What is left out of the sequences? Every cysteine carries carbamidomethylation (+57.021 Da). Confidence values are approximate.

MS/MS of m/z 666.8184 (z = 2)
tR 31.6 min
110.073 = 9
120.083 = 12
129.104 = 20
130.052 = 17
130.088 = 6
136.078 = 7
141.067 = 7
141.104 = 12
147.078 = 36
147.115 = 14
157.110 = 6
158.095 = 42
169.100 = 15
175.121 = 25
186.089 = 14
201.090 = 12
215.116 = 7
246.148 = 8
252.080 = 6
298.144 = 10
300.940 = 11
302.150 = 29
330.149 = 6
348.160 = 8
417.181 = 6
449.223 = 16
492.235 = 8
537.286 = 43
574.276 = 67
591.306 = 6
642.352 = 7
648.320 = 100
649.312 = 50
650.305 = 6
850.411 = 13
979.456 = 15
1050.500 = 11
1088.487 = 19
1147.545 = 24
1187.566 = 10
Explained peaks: 574.28 = y10++; 158.10 = a2; 1147.55 = y10; 129.10 = y1-H2O; 979.46 = y8; 147.12 = y1; 186.09 = b2; 850.41 = y7; 1050.50 = y9; 298.14 = internal-PAE; 492.24 = y4; 130.09 = y1-NH3; 591.31 = y5
Possible peptides:
#1 NAPAEMQVDTEK (almost certain, 99%)
Calculated monoisotopic mass: 1331.6027 Da
Precursor mass error: +14.6 ppm
Intensity explained: 34%
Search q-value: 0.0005
Order not fixed by the main ion series: N1-A2, M6-Q7, D9-E11

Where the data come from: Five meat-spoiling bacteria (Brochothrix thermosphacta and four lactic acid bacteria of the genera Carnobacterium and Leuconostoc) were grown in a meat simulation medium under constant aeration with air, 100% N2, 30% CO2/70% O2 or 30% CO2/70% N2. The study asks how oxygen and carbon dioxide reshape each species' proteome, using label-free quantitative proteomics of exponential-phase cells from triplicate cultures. Cells lysed in 8 M urea by bead beating, reduced (DTT), alkylated (chloroacetamide), trypsin digested, desalted; nanoLC C18 50 min gradient on Q Exactive HF-X, DDA, HCD, positive mode, label-free quantification. Conditions of this sample: material: bacterial cells; medium: meat simulation medium; time: exponential growth phase. The protease here was trypsin. MS/MS on Q Exactive HF-X, fragmentation by HCD.